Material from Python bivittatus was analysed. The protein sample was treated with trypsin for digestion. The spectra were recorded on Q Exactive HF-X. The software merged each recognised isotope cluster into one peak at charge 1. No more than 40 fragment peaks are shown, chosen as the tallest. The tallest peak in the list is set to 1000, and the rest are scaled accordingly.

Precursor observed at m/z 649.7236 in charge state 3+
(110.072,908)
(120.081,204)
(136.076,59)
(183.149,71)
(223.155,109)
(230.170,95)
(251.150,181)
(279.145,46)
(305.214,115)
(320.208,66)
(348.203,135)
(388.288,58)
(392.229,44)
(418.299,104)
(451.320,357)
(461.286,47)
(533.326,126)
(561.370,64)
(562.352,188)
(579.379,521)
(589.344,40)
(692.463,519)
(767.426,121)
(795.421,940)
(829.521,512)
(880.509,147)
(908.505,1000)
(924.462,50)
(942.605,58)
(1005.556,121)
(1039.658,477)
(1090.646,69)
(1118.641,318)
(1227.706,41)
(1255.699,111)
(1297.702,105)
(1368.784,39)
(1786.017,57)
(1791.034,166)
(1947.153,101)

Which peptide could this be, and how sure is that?
[TMTpro]-LDDFIPLHLQK[TMTpro], probability 99%

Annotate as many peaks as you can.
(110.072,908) imm(H)
(120.081,204) imm(F)
(136.076,59) unassigned
(183.149,71) unassigned
(223.155,109) internal LH-CO
(230.170,95) unassigned
(251.150,181) internal LH
(279.145,46) unassigned
(305.214,115) whole tag
(320.208,66) unassigned
(348.203,135) internal PLH
(388.288,58) unassigned
(392.229,44) unassigned
(418.299,104) b1
(451.320,357) y1
(461.286,47) internal IPLH
(533.326,126) b2
(561.370,64) y2-H2O
(562.352,188) y2-NH3
(579.379,521) y2
(589.344,40) internal PLHLQ
(692.463,519) y3
(767.426,121) a4
(795.421,940) b4
(829.521,512) y4
(880.509,147) a5
(908.505,1000) b5
(924.462,50) unassigned
(942.605,58) y5
(1005.556,121) b6
(1039.658,477) y6
(1090.646,69) a7
(1118.641,318) b7
(1227.706,41) a8
(1255.699,111) b8
(1297.702,105) unassigned
(1368.784,39) b9
(1786.017,57) unassigned
(1791.034,166) unassigned
(1947.153,101) prec

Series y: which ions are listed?
y1, y2, y3, y4, y5 and y6.